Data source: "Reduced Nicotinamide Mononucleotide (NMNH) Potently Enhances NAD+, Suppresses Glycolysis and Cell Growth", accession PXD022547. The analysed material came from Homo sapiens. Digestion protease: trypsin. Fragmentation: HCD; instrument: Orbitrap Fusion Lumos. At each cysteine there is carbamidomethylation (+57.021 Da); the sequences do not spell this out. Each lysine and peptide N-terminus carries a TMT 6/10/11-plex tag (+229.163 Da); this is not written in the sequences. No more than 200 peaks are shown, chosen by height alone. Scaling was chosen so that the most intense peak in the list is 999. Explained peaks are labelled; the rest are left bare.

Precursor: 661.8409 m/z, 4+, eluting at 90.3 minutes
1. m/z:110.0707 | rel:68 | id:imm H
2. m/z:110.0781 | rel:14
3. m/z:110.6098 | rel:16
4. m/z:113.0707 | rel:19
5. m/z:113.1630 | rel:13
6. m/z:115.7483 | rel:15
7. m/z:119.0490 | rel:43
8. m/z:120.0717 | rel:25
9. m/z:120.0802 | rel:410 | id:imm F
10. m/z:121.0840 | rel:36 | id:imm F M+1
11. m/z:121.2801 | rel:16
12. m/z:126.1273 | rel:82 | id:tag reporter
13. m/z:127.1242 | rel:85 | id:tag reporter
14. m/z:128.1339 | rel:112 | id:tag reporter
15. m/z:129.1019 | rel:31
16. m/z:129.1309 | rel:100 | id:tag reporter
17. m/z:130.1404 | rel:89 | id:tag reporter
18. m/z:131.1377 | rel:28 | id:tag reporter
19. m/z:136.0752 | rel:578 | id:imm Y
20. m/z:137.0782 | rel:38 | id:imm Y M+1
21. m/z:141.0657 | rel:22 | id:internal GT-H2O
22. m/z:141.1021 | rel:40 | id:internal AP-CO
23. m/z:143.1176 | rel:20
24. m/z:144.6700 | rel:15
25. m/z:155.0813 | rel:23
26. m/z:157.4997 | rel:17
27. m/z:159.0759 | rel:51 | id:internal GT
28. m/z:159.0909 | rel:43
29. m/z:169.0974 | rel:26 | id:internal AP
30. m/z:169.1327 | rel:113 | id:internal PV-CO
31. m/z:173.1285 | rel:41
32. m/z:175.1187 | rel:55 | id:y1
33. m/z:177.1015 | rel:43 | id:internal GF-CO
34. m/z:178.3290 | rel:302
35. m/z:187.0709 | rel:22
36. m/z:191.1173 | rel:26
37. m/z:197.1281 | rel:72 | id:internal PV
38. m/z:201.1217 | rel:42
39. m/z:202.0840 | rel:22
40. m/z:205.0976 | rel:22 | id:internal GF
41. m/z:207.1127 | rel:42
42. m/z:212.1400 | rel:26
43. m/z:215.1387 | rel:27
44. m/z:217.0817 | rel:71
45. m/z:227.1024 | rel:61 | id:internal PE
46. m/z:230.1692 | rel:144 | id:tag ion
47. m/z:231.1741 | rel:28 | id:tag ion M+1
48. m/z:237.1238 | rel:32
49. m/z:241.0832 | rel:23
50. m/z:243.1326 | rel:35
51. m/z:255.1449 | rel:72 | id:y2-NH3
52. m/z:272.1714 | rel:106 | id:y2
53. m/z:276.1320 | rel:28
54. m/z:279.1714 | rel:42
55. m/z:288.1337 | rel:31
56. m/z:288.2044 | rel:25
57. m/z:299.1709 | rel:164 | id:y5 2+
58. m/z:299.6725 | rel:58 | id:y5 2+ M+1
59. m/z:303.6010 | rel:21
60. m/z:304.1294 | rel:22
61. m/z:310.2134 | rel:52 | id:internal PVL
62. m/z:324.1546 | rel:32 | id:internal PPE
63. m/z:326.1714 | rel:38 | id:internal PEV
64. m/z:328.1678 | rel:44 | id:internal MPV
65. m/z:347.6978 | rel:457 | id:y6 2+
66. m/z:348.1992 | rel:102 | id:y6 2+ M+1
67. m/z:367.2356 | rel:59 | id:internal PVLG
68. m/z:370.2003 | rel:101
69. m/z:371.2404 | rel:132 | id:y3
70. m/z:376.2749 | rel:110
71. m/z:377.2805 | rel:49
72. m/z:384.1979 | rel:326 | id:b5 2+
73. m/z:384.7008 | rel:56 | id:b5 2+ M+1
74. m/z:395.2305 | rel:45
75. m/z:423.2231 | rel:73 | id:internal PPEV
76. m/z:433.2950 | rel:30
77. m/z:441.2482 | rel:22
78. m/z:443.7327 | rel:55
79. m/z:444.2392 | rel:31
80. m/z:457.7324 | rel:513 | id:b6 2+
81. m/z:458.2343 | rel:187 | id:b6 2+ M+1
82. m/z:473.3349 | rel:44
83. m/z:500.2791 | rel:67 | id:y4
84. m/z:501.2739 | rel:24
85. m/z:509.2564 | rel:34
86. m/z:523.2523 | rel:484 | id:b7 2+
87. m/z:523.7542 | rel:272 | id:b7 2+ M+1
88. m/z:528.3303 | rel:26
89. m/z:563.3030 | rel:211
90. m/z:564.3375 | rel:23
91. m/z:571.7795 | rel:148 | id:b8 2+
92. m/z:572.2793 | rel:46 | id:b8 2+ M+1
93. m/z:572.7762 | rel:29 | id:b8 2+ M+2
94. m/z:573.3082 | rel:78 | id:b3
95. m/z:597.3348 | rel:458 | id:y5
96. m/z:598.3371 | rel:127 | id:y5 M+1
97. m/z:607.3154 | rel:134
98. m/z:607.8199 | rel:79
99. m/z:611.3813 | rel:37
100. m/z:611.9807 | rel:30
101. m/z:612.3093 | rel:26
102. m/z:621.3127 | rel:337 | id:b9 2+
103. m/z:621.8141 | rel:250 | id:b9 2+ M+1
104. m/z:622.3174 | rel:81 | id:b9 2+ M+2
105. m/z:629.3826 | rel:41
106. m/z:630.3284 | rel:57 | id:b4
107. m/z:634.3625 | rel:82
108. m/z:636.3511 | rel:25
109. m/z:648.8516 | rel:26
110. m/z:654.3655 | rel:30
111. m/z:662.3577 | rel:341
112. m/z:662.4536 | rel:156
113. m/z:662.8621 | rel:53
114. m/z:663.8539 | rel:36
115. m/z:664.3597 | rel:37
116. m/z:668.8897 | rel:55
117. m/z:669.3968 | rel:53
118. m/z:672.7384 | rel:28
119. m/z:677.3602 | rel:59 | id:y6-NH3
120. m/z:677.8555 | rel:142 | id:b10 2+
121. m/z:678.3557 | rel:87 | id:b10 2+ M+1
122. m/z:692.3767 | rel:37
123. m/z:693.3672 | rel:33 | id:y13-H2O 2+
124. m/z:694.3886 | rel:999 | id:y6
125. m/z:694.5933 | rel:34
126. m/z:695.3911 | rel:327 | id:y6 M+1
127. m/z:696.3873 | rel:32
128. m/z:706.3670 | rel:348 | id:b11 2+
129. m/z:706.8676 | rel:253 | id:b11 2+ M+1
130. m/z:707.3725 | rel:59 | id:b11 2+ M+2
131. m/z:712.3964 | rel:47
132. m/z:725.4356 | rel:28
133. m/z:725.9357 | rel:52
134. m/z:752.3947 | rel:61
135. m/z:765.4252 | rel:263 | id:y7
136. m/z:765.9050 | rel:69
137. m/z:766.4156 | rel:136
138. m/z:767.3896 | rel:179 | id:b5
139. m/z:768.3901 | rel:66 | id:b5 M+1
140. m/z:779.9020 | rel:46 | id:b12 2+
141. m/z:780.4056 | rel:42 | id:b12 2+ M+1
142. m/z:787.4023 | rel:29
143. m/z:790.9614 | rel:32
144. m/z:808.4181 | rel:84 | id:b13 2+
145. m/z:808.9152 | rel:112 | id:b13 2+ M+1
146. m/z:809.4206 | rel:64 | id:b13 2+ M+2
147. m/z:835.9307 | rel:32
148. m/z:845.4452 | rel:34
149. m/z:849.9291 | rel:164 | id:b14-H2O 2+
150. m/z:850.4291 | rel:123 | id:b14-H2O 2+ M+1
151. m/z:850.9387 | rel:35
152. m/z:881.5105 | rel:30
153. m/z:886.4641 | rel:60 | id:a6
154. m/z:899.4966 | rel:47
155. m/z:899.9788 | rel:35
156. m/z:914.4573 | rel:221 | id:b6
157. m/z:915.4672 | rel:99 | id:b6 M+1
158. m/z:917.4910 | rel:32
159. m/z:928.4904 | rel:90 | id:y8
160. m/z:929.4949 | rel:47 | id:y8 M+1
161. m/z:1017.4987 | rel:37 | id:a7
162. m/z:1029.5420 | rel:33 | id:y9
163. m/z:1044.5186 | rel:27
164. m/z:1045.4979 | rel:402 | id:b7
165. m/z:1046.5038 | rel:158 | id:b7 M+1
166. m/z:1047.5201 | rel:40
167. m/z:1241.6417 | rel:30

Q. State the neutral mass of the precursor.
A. In daltons, 2643.334, from (m/z − 1.00728) × 4.

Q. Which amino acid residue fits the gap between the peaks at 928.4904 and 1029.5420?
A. The distance between the peaks is 101.0516, which fits the residue mass of threonine (T), 101.0477.

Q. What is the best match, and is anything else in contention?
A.
- LN[+0.9840]DGHFMPVLGFGTYAPPEVPR - highly likely, 95%

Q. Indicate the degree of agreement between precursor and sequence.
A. m/z calculated: 661.8412. Resulting error: -0.5 ppm.

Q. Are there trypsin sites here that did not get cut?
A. Count: 0.

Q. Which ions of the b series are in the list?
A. b3, b4, b5, b6, b7, b8, b9, b10, b11, b12 and b13.

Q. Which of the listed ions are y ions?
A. y1, y2, y3, y4, y5, y6, y7, y8 and y9.